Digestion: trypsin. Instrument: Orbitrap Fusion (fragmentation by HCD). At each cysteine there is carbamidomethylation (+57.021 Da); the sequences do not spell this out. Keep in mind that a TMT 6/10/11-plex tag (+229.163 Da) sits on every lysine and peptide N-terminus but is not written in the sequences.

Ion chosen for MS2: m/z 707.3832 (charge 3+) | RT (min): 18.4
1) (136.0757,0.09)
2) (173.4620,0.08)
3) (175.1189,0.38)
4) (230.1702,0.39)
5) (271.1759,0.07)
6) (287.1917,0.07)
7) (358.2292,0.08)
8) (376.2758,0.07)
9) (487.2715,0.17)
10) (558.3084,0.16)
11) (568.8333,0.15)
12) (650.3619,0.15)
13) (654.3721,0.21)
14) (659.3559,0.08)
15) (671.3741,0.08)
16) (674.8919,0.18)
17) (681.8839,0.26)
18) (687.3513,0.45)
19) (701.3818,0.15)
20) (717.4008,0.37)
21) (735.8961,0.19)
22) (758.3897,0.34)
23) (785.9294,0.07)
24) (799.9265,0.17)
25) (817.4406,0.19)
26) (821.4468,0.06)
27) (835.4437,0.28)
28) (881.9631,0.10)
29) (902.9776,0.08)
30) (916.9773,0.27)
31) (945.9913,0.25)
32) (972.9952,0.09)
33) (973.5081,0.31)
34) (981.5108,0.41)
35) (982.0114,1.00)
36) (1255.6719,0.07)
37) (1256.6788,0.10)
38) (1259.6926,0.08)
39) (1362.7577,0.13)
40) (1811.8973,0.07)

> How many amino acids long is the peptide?
It has 15 residues.

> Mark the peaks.
y1+ 175.1189, y5+ 650.3619, y7++ 568.8333, y9+ 1362.7577, y9++ 681.8839, y10++ 717.4008, y12++ 817.4406, y13++ 881.9631, b1+ 287.1917, b2+ 358.2292, b3+ 487.2715, b4+ 558.3084, b5+ 687.3513, b6+ 758.3897, b9++ 671.3741, b10++ 735.8961, b11++ 799.9265, b12++ 835.4437, b13++ 916.9773, b14++ 973.5081, y2-NH3+ 271.1759, a5+ 659.3559, parent-H2O+++ 701.3818, imm(Y) 136.0757, tag ion 230.1702

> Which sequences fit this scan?
1. GAEAEAPEKEQAYLR: 0.99

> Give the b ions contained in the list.
b1, b2, b3, b4, b5, b6, b9, b10, b11, b12, b13 and b14.

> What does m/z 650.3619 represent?
mz=650.3619; ion=y5+; description=the last 5 residues (QAYLR), charge 1+

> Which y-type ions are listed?
y1, y5, y7, y9, y10, y12 and y13.

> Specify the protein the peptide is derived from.
Cilia- and flagella-associated protein 184 (CFAP184, Q2M329), residues 272 to 286.